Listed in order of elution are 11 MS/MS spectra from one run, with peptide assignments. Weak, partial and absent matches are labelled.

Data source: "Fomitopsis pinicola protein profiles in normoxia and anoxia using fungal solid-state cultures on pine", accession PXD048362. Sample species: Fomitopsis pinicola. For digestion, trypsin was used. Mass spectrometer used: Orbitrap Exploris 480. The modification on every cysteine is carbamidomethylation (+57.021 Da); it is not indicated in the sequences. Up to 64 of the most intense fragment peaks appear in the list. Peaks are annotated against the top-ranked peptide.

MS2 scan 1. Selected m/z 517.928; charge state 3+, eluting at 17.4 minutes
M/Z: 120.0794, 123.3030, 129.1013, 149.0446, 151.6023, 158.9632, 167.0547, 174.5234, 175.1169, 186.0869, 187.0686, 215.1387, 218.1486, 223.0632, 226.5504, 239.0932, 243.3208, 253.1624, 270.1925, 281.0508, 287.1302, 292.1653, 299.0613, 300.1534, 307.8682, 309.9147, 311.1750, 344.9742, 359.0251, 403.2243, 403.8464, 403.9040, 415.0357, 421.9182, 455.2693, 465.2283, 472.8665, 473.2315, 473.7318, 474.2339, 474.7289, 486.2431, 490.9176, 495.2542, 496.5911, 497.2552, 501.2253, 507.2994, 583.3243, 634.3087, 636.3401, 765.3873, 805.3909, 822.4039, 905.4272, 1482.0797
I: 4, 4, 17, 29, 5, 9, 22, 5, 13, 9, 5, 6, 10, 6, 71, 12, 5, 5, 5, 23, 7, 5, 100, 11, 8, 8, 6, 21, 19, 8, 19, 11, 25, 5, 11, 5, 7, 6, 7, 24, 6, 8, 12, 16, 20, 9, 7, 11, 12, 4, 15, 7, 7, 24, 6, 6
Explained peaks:
822.4039,y(7)
496.5911,precursor-64(3+)
129.1013,y(1)-18
636.3401,y(5)
583.3243,b(5)
507.2994,y(4)
455.2693,b(4)
765.3873,y(6)
253.1624,b(2)-17
292.1653,b(5)(2+)
270.1925,b(2)
120.0794,F immonium
Sequence: LRGQQM(+15.99)GEEFRGK
Certainty: 90%
Share of listed intensity explained: 18%

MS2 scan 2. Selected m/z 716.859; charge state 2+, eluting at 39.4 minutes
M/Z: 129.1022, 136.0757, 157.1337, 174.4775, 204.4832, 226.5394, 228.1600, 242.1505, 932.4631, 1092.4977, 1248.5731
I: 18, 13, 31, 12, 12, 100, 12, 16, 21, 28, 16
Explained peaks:
157.1337,a(2)
1092.4977,y(10)
932.4631,y(9)
129.1022,y(1)-18
1248.5731,y(12)
242.1505,b(3)
Sequence: AIGVCGETELANAK
Certainty: 90%
Share of listed intensity explained: 46%

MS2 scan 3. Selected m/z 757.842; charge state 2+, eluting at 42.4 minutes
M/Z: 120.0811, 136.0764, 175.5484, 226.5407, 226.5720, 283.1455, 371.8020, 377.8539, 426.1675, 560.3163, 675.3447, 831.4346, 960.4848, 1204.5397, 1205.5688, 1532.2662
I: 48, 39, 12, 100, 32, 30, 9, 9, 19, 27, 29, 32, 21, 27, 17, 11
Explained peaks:
120.0811,F immonium
136.0764,Y immonium
831.4346,y(9)
283.1455,a(2)
675.3447,y(7)
1204.5397,y(12)
560.3163,y(6)
960.4848,y(10)
426.1675,b(3)
Sequence: FYDEEGVDAGGVTR
Certainty: 90%
Share of listed intensity explained: 59%

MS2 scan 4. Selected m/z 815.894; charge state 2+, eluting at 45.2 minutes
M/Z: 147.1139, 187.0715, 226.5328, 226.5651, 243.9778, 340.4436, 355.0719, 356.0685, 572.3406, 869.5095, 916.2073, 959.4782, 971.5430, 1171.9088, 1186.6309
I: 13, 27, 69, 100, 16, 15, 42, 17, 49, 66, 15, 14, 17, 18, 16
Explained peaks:
869.5095,y(8)
572.3406,y(5)
187.0715,b(2)
1186.6309,y(11)
147.1139,y(1)
Sequence: GEEEDTTPSLPSQIK
Certainty: 90%
Share of listed intensity explained: 35%

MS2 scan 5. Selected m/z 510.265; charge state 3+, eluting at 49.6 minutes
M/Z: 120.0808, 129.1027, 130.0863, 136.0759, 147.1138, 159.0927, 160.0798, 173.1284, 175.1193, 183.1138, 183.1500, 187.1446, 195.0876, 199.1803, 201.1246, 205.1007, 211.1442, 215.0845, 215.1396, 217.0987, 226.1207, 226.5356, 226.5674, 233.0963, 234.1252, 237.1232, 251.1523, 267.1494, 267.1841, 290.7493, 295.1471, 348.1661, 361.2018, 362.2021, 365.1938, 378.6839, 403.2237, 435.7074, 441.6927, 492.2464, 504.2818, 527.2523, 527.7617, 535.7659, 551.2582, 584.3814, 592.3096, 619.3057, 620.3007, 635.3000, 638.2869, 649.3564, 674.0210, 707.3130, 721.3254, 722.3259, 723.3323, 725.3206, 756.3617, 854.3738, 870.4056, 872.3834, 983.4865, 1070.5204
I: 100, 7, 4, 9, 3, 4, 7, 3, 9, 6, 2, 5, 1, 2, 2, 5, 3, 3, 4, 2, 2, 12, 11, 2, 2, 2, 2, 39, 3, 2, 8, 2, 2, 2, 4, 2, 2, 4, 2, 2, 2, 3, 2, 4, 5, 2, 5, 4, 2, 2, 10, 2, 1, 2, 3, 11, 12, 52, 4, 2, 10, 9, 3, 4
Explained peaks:
870.4056,y(7)
175.1193,y(1)
205.1007,a(2)
592.3096,y(10)(2+)
1070.5204,y(9)
435.7074,y(7)(2+)
619.3057,y(5)
535.7659,y(9)(2+)
756.3617,y(6)
527.2523,y(9)-17(2+)
983.4865,y(8)
215.0845,b(2)-18
233.0963,b(2)
504.2818,y(4)
378.6839,y(6)(2+)
403.2237,y(3)
492.2464,y(8)(2+)
Sequence: MTLLSLNHDTVER
Certainty: 99%
Share of listed intensity explained: 15%

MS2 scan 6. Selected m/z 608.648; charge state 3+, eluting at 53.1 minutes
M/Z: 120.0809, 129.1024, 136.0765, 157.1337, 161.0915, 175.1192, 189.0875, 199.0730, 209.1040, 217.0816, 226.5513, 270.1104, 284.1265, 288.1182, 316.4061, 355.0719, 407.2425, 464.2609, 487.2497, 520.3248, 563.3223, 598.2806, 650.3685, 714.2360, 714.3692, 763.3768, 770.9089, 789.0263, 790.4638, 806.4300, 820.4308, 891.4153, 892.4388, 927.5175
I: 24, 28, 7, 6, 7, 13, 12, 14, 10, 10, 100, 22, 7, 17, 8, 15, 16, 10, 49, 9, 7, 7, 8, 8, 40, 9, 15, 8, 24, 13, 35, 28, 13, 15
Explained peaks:
487.2497,y(5)
820.4308,b(8)
129.1024,y(1)-18
891.4153,y(9)
120.0809,F immonium
407.2425,b(4)
209.1040,b(2)
520.3248,b(5)
763.3768,y(7)
598.2806,y(6)-18
284.1265,int(EPG)
Sequence: AHVVLENGIGAFEPGEGK
Certainty: 90%
Share of listed intensity explained: 36%

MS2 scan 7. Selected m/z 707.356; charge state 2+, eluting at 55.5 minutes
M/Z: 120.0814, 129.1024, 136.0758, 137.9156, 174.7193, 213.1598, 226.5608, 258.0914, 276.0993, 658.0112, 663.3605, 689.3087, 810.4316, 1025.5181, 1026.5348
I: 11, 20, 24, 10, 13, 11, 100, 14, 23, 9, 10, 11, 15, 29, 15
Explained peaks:
1025.5181,y(9)
276.0993,b(3)
129.1024,y(1)-18
810.4316,y(7)
258.0914,b(3)-18
120.0814,F immonium
663.3605,y(6)
Sequence: MGSLSQFQSTLSK
Certainty: 90%
Share of listed intensity explained: 39%

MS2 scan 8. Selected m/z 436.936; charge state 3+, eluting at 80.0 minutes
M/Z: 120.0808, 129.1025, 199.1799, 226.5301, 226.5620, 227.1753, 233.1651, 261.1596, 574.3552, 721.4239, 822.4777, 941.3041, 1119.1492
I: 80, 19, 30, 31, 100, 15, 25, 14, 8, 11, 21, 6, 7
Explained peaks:
120.0808,F immonium
199.1799,int(LL-28)
233.1651,a(2)
822.4777,y(7)
129.1025,y(1)-18
227.1753,int(LL)
261.1596,b(2)
721.4239,y(6)
574.3552,y(5)
Sequence: FLLITFADLKK
Certainty: 45%
Close rivals: FLLLTFADLKK (prob. 45%)

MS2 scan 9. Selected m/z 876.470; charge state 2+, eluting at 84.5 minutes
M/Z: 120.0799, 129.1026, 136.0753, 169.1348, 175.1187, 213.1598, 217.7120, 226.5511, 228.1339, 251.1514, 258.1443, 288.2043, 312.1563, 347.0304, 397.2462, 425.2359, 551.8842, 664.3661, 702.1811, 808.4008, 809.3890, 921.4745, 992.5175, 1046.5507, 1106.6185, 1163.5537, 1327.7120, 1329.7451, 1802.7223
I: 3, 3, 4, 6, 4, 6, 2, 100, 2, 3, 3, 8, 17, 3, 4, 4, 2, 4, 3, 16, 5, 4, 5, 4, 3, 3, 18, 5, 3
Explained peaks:
808.4008,y(8)
213.1598,b(2)
992.5175,y(10)
175.1187,y(1)
136.0753,Y immonium
921.4745,y(9)
120.0799,F immonium
Sequence: LVGTFELAIPAAYGSSR
Certainty: 90%
Share of listed intensity explained: 17%

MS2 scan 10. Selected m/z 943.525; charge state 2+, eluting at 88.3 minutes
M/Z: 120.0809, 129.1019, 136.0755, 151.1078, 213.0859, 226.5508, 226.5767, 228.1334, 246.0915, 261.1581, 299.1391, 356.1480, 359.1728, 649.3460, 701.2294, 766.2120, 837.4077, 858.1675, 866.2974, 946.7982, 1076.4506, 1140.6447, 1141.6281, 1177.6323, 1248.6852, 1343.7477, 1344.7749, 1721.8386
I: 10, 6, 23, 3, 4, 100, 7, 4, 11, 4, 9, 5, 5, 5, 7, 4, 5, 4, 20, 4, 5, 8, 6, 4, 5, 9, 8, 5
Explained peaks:
246.0915,b(2)
1343.7477,y(14)
129.1019,y(1)-18
359.1728,b(3)
649.3460,y(7)
Sequence: MNILAPNLSAIVGTTTAAK
Certainty: 60%
Close rivals: other (prob. 40%)

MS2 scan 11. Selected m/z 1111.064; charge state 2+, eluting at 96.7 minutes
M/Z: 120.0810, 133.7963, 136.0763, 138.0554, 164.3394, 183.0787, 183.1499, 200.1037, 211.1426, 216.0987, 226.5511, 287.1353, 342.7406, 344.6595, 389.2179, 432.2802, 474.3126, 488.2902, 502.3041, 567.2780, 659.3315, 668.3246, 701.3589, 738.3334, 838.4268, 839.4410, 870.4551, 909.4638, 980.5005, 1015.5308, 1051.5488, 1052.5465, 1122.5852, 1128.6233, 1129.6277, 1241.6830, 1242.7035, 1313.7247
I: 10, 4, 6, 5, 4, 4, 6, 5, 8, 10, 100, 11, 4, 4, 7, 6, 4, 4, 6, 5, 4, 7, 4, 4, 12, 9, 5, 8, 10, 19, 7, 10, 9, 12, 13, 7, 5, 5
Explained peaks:
1015.5308,y(9)
1129.6277,y(10) 13C
1128.6233,y(10)
287.1353,b(3)
120.0810,F immonium
216.0987,b(2)
1241.6830,y(11)
1051.5488,y(20)-18(2+)
432.2802,y(4)
Sequence: TNAATTDFSAILPEDLEATLK
Certainty: 90%
Share of listed intensity explained: 26%